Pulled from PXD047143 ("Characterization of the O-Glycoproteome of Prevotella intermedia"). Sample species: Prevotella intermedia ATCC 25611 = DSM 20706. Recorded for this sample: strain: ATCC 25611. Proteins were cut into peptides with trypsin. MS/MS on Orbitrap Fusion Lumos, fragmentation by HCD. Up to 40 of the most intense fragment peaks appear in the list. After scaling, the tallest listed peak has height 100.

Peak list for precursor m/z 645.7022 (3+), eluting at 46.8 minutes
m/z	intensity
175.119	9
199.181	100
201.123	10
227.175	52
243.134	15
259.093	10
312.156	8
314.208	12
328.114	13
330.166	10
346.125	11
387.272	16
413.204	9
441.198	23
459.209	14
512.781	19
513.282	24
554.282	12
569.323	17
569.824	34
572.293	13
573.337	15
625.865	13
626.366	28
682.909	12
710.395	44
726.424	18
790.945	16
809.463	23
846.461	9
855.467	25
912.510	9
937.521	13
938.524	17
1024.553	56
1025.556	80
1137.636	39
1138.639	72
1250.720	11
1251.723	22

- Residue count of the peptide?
  17 amino acid residues.

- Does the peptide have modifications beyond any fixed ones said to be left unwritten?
  No, none.

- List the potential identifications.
  ILEESLIISQVHADLVR (99%)

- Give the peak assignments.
  175.119 is y1, 387.272 is y3, 573.337 is y5, 710.395 is y6, 809.463 is y7, 937.521 is y8, 1024.553 is y9, 512.781 is y9^2, 1137.636 is y10, 569.323 is y10^2, 1250.720 is y11, 625.865 is y11^2, 227.175 is b2, 572.293 is b5, 554.282 is b5-H2O, 199.181 is a2, 201.123 is internal SL, 243.134 is internal LE, 259.093 is internal EE, 312.156 is internal ESL-H2O, 314.208 is internal SLI, 328.114 is internal EES-H2O, 330.166 is internal ESL, 346.125 is internal EES, 459.209 is internal LEES

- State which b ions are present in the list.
  b2 and b5.

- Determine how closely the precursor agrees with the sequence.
  Calculation gives m/z 645.7018, hence an error of +0.6 ppm.